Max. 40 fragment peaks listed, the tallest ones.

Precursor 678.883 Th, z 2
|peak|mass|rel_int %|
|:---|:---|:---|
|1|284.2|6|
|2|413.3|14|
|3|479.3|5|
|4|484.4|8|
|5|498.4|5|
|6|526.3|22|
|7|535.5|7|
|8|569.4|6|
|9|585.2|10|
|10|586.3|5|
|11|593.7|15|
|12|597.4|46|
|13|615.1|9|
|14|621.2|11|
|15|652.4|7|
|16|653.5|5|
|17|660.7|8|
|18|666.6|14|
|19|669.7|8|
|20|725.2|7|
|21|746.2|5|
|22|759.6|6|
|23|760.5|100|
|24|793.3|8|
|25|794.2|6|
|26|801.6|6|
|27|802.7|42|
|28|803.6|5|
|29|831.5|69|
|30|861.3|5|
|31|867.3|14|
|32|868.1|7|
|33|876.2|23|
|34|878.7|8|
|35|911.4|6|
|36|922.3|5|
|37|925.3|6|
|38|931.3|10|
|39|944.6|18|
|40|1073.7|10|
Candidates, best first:
- GIIEIAPLAYMR(+10.01), probability 0.99
Theoretical neutral mass: 1355.7511 Da
Intensity explained: 54%
Cleavages seen: 5 of 11
Protein match: PhoH-like protein (phoH, A0A0H3KCZ9)
Neutral mass: 1355.751 Da
Identified fragments:
m/z 284.2: b3+
m/z 413.3: b4+
m/z 479.3: y3+
m/z 498.4: a5+
m/z 526.3: b5+
m/z 569.4: a6+
m/z 597.4: b6+
m/z 760.5: y6+
m/z 831.5: y7+
m/z 878.7: b9+
m/z 944.6: y8+
m/z 1073.7: y9+

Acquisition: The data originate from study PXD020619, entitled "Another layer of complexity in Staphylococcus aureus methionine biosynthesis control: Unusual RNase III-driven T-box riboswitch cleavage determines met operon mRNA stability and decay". The sample comes from Staphylococcus aureus subsp. aureus str. Newman. The digesting enzyme was trypsin. Low-resolution MS/MS; allow 0.5 m/z on fragment masses.